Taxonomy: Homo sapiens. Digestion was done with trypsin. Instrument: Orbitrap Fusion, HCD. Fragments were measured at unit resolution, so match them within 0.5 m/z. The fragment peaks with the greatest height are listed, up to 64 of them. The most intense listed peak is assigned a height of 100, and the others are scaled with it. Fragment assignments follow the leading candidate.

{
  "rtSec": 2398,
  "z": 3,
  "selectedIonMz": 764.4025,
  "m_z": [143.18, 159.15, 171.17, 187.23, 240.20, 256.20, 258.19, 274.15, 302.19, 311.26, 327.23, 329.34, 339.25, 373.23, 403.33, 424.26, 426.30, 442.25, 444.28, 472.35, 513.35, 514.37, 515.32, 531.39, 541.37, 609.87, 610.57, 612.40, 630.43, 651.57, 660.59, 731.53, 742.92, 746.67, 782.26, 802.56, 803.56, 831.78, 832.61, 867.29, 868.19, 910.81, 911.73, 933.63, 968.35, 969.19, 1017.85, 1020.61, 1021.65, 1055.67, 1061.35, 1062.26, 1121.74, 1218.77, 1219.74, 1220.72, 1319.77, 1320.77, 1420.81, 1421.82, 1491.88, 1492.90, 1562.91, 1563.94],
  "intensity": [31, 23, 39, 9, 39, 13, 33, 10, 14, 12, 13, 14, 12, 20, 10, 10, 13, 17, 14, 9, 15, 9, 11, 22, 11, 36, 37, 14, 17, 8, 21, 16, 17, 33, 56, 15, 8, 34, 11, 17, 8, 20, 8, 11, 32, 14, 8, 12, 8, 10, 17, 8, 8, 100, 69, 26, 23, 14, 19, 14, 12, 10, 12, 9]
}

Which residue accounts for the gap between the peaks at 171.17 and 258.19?
Taking the difference yields 87.02, in agreement with serine (S), residue mass 87.03.

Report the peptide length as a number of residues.
A total of 23 residues.

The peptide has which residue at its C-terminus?
K, lysine.

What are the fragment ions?
y3 +KQK 403.33; y4 +Q 531.39; y5 +V 630.43; y6 +T 731.53; y7 +A 802.56; y8 +M 933.63; y9 +S 1020.61; y10 +T 1121.74; y11 +P 1218.77; y11 2+ 609.87; y12 +T 1319.77; y12 2+ 660.59; y13 +T 1420.81; y14 +A 1491.88; y14 2+ 746.67; y15 +A 1562.91; y15 2+ 782.26; y17 2+ +AV 867.29; y18 2+ +S 910.81; y19 2+ +D 968.35; y20 2+ +V 1017.85; y21 2+ +S 1061.35; b2 +VA 171.17; b3 +S 258.19; b5 +VD 472.35; y4-H2O 513.35; y12-H2O 2+ 651.57; b3-H2O 240.20; b4-H2O 339.25; b6-H2O 541.37; a2 143.18; a5 444.28; b7-H2O or y5-H2O 612.40; y16 2+ or b18 2+ 831.78; y7 iso1 803.56; y9 iso1 1021.65; y11 iso1 1219.74; y12 iso1 1320.77; y13 iso1 1421.82; y14 iso1 1492.90; y15 iso1 1563.94

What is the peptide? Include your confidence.
VASVDSAVAATTPTSMATVQKQK
Estimated confidence: confident, 99%
Competing matches: none

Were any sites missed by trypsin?
The sequence shows 1: after K21.

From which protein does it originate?
Protein CUSTOS (CUSTOS, Q96C57), residues 200 to 222.